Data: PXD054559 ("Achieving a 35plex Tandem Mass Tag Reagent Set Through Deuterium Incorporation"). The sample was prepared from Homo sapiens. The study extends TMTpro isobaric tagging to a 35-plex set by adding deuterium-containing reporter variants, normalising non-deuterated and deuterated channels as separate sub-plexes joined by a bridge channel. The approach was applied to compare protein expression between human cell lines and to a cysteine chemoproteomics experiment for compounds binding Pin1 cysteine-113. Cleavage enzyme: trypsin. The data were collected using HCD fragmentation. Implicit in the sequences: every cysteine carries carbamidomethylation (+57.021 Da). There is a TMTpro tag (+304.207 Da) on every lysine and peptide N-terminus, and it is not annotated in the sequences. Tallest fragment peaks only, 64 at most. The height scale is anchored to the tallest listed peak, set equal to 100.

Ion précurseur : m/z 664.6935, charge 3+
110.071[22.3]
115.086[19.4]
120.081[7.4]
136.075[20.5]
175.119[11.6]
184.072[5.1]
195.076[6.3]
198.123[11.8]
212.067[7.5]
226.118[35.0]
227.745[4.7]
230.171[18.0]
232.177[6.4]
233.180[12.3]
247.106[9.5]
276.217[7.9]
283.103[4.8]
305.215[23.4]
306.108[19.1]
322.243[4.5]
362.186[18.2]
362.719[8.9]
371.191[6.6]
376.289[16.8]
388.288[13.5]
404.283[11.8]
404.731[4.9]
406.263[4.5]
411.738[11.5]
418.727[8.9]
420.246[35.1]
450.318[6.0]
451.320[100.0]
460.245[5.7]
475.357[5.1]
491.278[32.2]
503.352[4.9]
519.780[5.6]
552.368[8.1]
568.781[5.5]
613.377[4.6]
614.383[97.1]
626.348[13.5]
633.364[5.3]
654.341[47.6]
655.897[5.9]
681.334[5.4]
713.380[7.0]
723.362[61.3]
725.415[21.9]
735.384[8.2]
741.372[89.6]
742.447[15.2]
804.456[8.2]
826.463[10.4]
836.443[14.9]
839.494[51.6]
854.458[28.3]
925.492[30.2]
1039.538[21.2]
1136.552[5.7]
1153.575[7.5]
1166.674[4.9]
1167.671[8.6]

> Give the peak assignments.
y1 +K at 451.320, y2 +Y at 614.383, y3 +Q at 742.447, y4 +P at 839.494, y8++ at 626.348, b2 +DA at 491.278, b3 +Y at 654.341, b4 +S at 741.372, b5 +L at 854.458, b6 +A at 925.492, b7 +N at 1039.538, b8 +N at 1153.575, y3-NH3 at 725.415, y4-NH3++ at 411.738, b4-H2O at 723.362, b5-H2O at 836.443, b8-NH3 at 1136.552, a4 at 713.380, a5 at 826.463, internal PQ-CO at 198.123, internal PQ at 226.118, imm. Y at 136.075, tag ion at 305.215

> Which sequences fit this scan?
DAYSLANNPQYK
Posterior probability: 99%

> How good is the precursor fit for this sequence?
The error is -1.1 ppm relative to the theoretical m/z of 664.6943.

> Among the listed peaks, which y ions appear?
y1, y2, y3, y4 and y8.

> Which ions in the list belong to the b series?
b2, b3, b4, b5, b6, b7 and b8.

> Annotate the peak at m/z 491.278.
Peak at m/z 491.278, assigned b2: the first 2 residues (DA), charge 1+.